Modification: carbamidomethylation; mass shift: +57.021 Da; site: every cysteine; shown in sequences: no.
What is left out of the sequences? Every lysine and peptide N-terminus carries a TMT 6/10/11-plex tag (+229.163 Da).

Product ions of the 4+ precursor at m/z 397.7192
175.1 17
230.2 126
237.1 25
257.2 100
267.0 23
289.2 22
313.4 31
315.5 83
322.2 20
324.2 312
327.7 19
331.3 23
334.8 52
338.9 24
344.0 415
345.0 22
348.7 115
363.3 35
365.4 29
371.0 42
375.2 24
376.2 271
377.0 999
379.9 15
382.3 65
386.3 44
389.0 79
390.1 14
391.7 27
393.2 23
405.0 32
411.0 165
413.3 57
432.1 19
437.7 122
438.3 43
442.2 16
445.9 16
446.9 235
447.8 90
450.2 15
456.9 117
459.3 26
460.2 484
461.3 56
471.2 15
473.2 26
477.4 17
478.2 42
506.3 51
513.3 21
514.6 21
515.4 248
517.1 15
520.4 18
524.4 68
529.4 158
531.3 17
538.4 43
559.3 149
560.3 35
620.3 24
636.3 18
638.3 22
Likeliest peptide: TEVHESYHK
Chance of being right: 99%
Mass error: +1.2 ppm
Neutral mass: 1586.848 Da
Residues whose order the peaks leave open: none
Assignments:
mz,ion
257.2,y2++
331.3,b1+
344.0,y6+++
348.7,b4++
376.2,y1+
377.0,y7+++
382.3,y4++
446.9,y5++
456.9,b6++
460.2,b2+
461.3,b2+ M+1
513.3,y2+
515.4,y6++
529.4,b7-H2O++
559.3,b3+
560.3,b3+ M+1

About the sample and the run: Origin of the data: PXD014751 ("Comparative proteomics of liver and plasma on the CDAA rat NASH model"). The sample was obtained from Rattus norvegicus. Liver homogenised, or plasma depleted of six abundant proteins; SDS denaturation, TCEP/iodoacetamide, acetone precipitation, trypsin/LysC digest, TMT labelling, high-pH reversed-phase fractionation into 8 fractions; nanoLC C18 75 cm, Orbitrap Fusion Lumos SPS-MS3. Conditions of this sample: strain: Han Wistar (RjHan:WI); time: 12 weeks on diet; diet: CDAA and CSAA animals mixed in one TMT plex. The proteins were cleaved with trypsin. Instrument: Orbitrap Fusion Lumos; fragmentation: CID. Fragments were measured at unit resolution, so match them within 0.5 m/z.